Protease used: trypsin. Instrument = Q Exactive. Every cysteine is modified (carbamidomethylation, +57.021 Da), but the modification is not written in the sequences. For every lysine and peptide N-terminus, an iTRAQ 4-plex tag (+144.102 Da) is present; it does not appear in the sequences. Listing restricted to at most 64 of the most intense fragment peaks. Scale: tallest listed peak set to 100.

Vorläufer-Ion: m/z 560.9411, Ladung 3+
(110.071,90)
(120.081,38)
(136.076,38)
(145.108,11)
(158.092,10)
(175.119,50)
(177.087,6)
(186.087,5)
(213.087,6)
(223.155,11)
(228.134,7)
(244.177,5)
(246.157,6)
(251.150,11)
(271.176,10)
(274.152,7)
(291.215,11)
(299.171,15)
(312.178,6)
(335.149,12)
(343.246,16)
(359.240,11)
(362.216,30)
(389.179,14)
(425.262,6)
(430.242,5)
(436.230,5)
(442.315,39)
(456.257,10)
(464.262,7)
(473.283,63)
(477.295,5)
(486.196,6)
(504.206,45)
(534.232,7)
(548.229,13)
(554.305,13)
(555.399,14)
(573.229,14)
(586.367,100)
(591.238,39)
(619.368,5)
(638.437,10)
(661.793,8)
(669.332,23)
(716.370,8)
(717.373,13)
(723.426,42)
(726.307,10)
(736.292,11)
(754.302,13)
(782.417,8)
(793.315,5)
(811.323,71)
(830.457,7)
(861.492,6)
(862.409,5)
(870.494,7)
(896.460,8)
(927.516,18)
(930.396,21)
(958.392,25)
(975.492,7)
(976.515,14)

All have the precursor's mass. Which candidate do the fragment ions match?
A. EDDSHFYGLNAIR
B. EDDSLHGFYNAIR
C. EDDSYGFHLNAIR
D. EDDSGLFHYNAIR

Option: C; peptide: EDDSYGFHLNAIR.

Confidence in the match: firm, 99%
Ions assigned:
ion	m/z
y_5+	586.367
imm H	110.071
b_6+	811.323
y_4+	473.283
y_1+	175.119
b_3+	504.206
y_6+	723.426
b_4+	591.238
imm Y	136.076
imm F	120.081
y_6++	362.216
b_7+	958.392
a_7+	930.396
y_8+	927.516
int LNA	299.171
b_2+	389.179
b_4-H2O+	573.229
b_8++	548.229
b_5+	754.302
b_5-H2O+	736.292
int HL	251.150
int HL-CO	223.155
y_3+	359.240
whole tag	145.108
a_5+	726.307
y_4-NH3+	456.257
y_1-NH3+	158.092
y_2-NH3+	271.176
b_10++	661.793
b_1+	274.152
y_7+	870.494
y_8++	464.262
int LN	228.134
a_1+	246.157
b_3-H2O+	486.196
b_6-H2O+	793.315
int HLNA	436.230
int NA	186.087